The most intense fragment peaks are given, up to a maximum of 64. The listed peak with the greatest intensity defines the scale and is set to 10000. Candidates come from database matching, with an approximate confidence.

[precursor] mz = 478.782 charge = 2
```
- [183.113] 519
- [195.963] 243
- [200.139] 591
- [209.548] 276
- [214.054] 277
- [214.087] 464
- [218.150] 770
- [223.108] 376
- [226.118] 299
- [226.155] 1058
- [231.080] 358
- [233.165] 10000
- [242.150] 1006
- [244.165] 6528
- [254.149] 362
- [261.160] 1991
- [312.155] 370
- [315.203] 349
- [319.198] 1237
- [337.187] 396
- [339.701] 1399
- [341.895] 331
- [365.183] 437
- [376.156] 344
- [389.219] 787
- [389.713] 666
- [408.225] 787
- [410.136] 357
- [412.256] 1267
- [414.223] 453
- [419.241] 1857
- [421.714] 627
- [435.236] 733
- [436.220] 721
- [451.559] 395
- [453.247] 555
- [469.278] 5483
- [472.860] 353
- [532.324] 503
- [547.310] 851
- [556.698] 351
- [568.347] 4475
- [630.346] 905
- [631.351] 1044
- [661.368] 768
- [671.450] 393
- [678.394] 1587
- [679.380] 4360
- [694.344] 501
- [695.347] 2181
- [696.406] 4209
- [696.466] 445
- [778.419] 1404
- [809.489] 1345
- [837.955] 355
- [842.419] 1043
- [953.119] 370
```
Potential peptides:
1) FLQVGPAPK (almost certain)
Modified residues: none | Formula: C46H73N11O11 | Theoretical neutral mass: 955.5491 Da | Explained intensity: 60% | Bond coverage: 7 of 8 | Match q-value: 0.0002 | Taxon: Chlorobaculum tepidum | Neutral mass: 955.549 Da
Fragment ions: 226.118 internal-GPA; 226.155 y2-H2O; 233.165 a2; 242.150 internal-LQ; 244.165 y2; 254.149 internal-VGP; 261.160 b2; 315.203 y3; 389.219 b3; 412.256 y4; 469.278 y5; 568.347 y6; 679.380 y7-NH3; 696.406 y7; 809.489 y8

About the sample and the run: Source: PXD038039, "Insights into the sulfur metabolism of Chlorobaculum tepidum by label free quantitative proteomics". Organism(s): Chlorobaculum tepidum TLS. Recorded for this sample: material: whole cell lysate; time: 40 hours post incubation. The peptides come from proteins digested with trypsin. Which fragmentation method? HCD.